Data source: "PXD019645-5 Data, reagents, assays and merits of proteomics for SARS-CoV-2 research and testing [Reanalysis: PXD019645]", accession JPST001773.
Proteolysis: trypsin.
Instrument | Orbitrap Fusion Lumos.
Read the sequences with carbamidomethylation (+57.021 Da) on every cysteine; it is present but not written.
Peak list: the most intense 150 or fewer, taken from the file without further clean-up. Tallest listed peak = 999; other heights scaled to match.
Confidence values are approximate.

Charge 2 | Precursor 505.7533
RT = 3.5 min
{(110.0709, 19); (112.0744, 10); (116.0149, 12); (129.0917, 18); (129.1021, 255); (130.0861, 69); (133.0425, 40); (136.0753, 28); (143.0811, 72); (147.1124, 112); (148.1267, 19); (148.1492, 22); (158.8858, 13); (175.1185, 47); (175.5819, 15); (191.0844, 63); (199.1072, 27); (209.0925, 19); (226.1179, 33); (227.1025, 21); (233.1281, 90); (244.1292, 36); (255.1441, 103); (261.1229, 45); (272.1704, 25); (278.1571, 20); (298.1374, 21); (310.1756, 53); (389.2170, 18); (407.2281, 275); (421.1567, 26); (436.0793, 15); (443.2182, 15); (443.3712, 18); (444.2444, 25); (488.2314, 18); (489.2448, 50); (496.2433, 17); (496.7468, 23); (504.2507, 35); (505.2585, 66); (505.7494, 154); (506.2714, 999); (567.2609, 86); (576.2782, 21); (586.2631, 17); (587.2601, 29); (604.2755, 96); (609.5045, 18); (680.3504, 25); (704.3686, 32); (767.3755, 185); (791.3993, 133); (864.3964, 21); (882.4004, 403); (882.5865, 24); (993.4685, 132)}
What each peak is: y1 (147.11), y2 (310.18), y3 (407.23), y4 (567.26), y6 (767.38), y7 (882.40), b2 (244.13), b4 (444.24), b5 (604.28), b7 (864.40), y1-H2O (129.10), y1-NH3 (130.09), y3-H2O (389.22), b2-H2O (226.12), b2-NH3 (227.10), b5-H2O (586.26), a5 (576.28), precursor-H2O++ (496.75), precursor++ (505.75), PY-CO internal (233.13), PY internal (261.12), CPY internal (421.16), imm C(cam) (133.04), imm Y (136.08)
Best candidate: KDSLCPYK
Posterior probability: 99%
Theoretical neutral mass: 1009.4903 Da | Bond coverage: 6 of 7 | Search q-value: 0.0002 | Neutral mass: 1009.492 Da | Stretches of unproven order: S3-L4